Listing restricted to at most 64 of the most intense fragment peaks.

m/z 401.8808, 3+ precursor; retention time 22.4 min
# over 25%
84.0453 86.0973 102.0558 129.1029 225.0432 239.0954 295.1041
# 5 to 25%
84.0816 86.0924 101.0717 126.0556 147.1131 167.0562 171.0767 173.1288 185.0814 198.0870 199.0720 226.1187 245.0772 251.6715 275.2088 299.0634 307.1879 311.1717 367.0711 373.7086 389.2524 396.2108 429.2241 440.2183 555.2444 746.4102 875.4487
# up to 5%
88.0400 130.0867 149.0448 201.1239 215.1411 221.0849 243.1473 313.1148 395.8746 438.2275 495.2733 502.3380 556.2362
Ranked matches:
1. QSIEDELNKK - 99%
Modified residues: none
Precursor mass error: +5.2 ppm
Bonds covered: 6 of 9
Species: Dictyostelium discoideum
Neutral mass: 1202.621 Da
Residues the ladder does not order: Q1-I3, D5-E6
What each peak is: 84.0453 is immonium E-H2O | 84.0816 is immonium K-NH3 | 86.0973 is immonium L/I | 88.0400 is immonium D | 101.0717 is a1 | 102.0558 is immonium E | 129.1029 is y1-H2O | 130.0867 is y1-NH3 | 147.1131 is y1 | 173.1288 is int. SI-CO | 198.0870 is b2-H2O | 199.0720 is b2-NH3 | 201.1239 is int. SI | 243.1473 is int. NK | 245.0772 is int. ED | 251.6715 is y4++ | 275.2088 is y2 | 307.1879 is y5-H2O++ | 311.1717 is b3-H2O | 373.7086 is y6++ | 389.2524 is y3 | 395.8746 is precursor-H2O+++ | 396.2108 is precursor-H2O+++ M+1 | 429.2241 is y7-H2O++ | 438.2275 is y7++ | 440.2183 is b4-H2O | 502.3380 is y4 | 555.2444 is b5-H2O | 746.4102 is y6 | 875.4487 is y7

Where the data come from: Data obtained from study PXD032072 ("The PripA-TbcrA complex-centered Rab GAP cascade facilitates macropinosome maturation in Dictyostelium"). The sample originates from Dictyostelium discoideum. The study identifies the PripA-TbcrA complex acting as a Rab GAP cascade during macropinosome maturation in Dictyostelium. Proteins bound to PripA-GFP were pulled down with anti-GFP beads, separated by SDS-PAGE, and each lane was cut into three slices for LC-MS/MS. Peptides were produced with trypsin as the protease. Run on Q Exactive, fragmented with HCD.